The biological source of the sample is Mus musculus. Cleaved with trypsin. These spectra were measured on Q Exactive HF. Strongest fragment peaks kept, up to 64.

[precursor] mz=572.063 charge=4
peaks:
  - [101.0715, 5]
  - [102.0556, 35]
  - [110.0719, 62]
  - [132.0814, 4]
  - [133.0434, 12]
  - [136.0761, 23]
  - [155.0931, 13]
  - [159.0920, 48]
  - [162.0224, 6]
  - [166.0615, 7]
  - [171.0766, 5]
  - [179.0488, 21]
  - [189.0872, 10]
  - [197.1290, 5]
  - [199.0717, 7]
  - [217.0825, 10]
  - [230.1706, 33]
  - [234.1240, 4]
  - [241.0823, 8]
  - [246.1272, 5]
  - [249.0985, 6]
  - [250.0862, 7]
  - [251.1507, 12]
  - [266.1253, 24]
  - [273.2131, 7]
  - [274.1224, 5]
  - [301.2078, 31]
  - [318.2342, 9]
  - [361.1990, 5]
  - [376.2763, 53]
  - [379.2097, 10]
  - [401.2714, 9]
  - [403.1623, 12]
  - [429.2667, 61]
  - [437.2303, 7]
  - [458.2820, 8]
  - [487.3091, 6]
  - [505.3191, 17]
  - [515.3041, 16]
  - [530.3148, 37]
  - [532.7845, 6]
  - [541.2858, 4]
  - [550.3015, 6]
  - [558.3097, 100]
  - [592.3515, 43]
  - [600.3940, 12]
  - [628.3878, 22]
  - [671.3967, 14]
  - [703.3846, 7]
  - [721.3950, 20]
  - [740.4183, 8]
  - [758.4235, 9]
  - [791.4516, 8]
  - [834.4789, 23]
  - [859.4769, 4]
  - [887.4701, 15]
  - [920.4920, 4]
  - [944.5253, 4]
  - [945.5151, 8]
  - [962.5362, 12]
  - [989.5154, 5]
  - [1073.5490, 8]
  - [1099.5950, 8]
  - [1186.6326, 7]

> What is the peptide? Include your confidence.
1. (+229.16)-AQELSEWIHQLESEK(+229.16), probability 99%

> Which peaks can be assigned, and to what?
376.2763: y1 | 505.3191: y2 | 592.3515: y3 | 721.3950: y4 | 361.1990: y4(2+) | 834.4789: y5 | 962.5362: y6 | 1099.5950: y7 | 550.3015: y7(2+) | 301.2078: b1 | 429.2667: b2 | 558.3097: b3 | 671.3967: b4 | 758.4235: b5 | 887.4701: b6 | 1073.5490: b7 | 1186.6326: b8 | 487.3091: y2-H2O | 703.3846: y4-H2O | 944.5253: y6-H2O | 945.5151: y6-NH3 | 541.2858: b3-NH3 | 740.4183: b5-H2O | 273.2131: a1 | 401.2714: a2 | 530.3148: a3 | 859.4769: a6 | 189.0872: int(SE-CO) | 199.0717: int(SE-H2O) | 217.0825: int(SE) | 251.1507: int(IH) | 266.1253: int(HQ) | 379.2097: int(IHQ) | 403.1623: int(SEW) | 437.2303: int(WIH) | 101.0715: immonium Q | 102.0556: immonium E | 110.0719: immonium H | 159.0920: immonium W | 230.1706: cleaved tag

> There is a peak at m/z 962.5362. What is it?
The identity of the m/z 962.5362 peak is y6: the last 6 residues (QLESEK), charge 1+.

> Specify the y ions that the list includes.
y1, y2, y3, y4, y5, y6 and y7.

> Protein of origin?
Troponin T, slow skeletal muscle (Tnnt1, O88346), residues 207 to 221.